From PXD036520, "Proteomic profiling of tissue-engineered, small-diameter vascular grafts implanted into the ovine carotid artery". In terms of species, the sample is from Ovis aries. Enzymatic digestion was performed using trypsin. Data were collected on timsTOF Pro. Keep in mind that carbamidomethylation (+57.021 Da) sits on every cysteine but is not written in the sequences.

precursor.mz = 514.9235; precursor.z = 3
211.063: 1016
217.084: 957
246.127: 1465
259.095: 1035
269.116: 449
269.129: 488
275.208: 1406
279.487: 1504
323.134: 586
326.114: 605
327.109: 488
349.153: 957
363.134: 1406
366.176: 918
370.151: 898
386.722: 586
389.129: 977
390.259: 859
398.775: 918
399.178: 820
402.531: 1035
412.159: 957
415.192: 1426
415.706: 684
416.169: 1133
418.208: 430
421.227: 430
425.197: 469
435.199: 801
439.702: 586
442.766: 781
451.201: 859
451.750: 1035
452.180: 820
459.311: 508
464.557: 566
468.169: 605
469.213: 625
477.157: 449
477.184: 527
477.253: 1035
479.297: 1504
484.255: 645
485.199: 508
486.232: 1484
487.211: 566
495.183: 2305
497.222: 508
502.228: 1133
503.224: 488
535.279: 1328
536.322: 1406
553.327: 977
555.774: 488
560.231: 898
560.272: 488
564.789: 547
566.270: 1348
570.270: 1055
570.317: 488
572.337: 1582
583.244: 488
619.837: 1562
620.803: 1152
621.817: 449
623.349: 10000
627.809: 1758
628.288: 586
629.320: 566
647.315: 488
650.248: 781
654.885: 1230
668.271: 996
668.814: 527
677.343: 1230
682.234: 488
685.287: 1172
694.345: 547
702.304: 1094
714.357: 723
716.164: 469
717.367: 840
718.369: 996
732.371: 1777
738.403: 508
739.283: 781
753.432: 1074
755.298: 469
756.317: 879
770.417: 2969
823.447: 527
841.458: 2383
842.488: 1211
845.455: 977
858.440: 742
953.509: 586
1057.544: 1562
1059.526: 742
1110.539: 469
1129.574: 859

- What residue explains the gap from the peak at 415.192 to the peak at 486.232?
  The residue matching the gap of 71.040 is alanine (A), residue mass 71.037.

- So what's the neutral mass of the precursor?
  Result 1541.749 Da; calc: (m/z − 1.00728) × 3.

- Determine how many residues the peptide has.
  It has 15 residues.

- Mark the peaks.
  275.208 (y2 +KK), 479.297 (y4 +FG), 536.322 (y5 +G), 623.349 (y6 +S), 770.417 (y7 +F), 841.458 (y8 +A), 421.227 (y8^2), 1057.544 (y10 +SE), 564.789 (y11^2 +A), 415.192 (b4), 486.232 (b5 +A), 702.304 (b7 +SE), 823.447 (y8-H2O), 555.774 (y11-H2O^2), 269.129 (b3-H2O), 685.287 (b7-NH3), 756.317 (b8-NH3), 349.153 (int SGFG)

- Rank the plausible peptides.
  TANQASEAFSGFGKK
Match probability: 0.99
Also possible: n/a

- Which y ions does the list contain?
  y2, y4, y5, y6, y7, y8, y10 and y11.

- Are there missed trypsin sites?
  1 in total, after K14.